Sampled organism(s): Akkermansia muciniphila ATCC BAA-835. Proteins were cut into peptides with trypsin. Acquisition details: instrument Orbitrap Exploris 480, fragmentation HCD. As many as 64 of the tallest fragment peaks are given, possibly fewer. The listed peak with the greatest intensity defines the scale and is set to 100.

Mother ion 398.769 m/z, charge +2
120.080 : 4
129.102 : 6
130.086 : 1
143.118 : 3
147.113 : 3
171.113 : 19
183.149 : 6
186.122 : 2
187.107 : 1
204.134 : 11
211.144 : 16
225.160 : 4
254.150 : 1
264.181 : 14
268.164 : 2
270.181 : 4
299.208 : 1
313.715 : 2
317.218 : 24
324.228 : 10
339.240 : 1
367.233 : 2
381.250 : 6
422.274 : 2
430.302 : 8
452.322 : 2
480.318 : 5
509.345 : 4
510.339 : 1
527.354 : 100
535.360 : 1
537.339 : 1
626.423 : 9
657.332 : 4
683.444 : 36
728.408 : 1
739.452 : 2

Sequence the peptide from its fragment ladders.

The precursor at m/z 398.769 with charge 2+ has a neutral mass of 795.523 Da.

For the y series, read from the C-terminus and start from water plus a proton (19.018):
y1 147.113: +128.095 = K
y2 204.134: +57.021 = G
y3 317.218: +113.084 = L/I
y4 430.302: +113.084 = L/I
y5 527.354: +97.052 = P
y6 626.423: +99.069 = V
y7 683.444: +57.021 = G
From the last y ion to the whole peptide (MH+): 113.09 = L/I

The b series goes from the N-terminus, and its starting value is a proton (1.007):
b2 171.113: +170.106 = a gap that may be A + V, or G + L/I (this step gives no order)
b3 270.181: +99.068 = V
b4 367.233: +97.052 = P
b5 480.318: +113.085 = L/I
The last b ion falls 298.20 short of MH+ minus water, which corresponds to residues not identified by this step

The peptide comes out as LGVPLLGK, calculated mass 795.522 Da. The mass differences alone cannot distinguish L from I.

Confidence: 0.99
Annotated peaks: 527.354: y5; 683.444: y7; 317.218: y3; 171.113: b2; 211.144: internal PL; 264.181: y5^2; 204.134: y2; 324.228: internal PLL; 626.423: y6; 430.302: y4; 183.149: internal PL-CO; 129.102: y1-H2O; 381.250: internal PLLG; 480.318: b5; 270.181: b3; 147.113: y1; 143.118: a2; 452.322: a5; 367.233: b4; 313.715: y6^2; 186.122: y2-H2O; 130.086: y1-NH3; 254.150: internal GVP; 187.107: y2-NH3; 299.208: y3-H2O; 339.240: a4